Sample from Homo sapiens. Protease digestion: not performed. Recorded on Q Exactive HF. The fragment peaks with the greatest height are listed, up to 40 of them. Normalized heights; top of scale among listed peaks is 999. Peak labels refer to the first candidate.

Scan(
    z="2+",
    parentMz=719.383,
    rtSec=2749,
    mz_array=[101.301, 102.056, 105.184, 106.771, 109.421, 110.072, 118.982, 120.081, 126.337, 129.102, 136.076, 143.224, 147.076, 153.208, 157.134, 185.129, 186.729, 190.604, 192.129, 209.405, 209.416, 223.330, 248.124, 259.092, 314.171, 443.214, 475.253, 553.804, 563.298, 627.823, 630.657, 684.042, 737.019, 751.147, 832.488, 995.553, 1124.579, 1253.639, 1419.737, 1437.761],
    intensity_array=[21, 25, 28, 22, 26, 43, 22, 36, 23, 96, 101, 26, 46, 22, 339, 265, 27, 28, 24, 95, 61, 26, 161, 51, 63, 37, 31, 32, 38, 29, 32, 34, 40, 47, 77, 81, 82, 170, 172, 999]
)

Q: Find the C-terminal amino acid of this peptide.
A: Residue: glutamine (Q).

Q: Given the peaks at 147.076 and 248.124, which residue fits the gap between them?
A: Between the peaks lies a gap of 101.048, matching threonine (T), for which the residue mass is 101.048.

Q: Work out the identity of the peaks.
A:
imm E	102.056
imm Y	136.076
y1+	147.076
a2+	157.134
b2+	185.129
y2+	248.124
internal-EE	259.092
b3+	314.171
b4+	443.214
y4+	475.253
y7+	832.488
y8+	995.553
y10+	1253.639
precursor+	1437.761

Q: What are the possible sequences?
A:
- ALEEYTKKLNTQ	high

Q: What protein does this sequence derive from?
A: Apolipoprotein A-I (APOA1, P02647), residues 256 to 267.

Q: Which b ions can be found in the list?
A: b2, b3 and b4.

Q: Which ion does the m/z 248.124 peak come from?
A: m/z 248.124: y2+, the last 2 residues (TQ), charge 1+.